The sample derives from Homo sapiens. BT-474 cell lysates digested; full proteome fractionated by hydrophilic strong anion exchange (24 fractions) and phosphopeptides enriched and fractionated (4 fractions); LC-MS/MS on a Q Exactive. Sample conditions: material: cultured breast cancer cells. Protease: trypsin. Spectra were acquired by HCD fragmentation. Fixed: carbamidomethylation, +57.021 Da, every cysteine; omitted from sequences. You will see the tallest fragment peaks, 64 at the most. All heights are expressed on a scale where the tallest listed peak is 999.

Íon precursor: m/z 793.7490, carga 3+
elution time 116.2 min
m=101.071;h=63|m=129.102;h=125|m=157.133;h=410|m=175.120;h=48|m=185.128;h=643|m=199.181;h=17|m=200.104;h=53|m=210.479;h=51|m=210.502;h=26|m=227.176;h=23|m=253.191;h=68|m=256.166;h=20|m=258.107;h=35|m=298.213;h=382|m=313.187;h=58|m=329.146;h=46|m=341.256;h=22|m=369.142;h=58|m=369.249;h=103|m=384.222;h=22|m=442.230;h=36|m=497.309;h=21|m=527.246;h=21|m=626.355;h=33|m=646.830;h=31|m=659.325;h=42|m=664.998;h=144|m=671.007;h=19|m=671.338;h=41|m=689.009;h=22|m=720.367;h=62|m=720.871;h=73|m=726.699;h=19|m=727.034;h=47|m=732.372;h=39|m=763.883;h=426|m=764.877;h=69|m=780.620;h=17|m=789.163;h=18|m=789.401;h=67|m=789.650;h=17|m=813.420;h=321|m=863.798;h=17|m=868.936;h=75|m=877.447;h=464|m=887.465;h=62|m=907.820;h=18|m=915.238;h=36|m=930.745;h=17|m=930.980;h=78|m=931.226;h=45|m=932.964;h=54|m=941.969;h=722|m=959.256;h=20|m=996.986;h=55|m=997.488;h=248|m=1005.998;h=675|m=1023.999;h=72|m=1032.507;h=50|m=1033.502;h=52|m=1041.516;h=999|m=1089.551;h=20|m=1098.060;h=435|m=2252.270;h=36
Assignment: ALLAQEQVSFFEEERNILSR, 99%
Chemical formula: C105H167N29O34; Calculated mass: 2378.2230 Da; Mass error: +0.9 ppm; Protein match: Citron Rho-interacting kinase (CIT, O14578); Protein positions: 132-151; Residues whose order the peaks leave open: A1-L2, F11-S19
What each peak is: imm Q (101.07), a2 (157.13), y1 (175.12), b2 (185.13), LL-CO internal (199.18), AQ internal (200.10), LL internal (227.18), QE internal (258.11), b3 (298.21), LAQ internal (313.19), AQE internal (329.15), a4 (341.26), b4 (369.25), LAQE internal (442.23), b5 (497.31), b6 (626.36), y10^2 (646.83), y11^2 (720.37), y11^2 isotope (720.87), y18^3 (732.37), y12^2 (763.88), y13^2 (813.42), y14-NH3^2 (868.94), y14^2 (877.45), y15-H2O^2 (932.96), y15^2 (941.97), y16-H2O^2 (996.99), y16-NH3^2 (997.49), y16^2 (1006.00), y17-H2O^2 (1032.51), y17^2 (1041.52), y18-NH3^2 (1089.55), y18^2 (1098.06)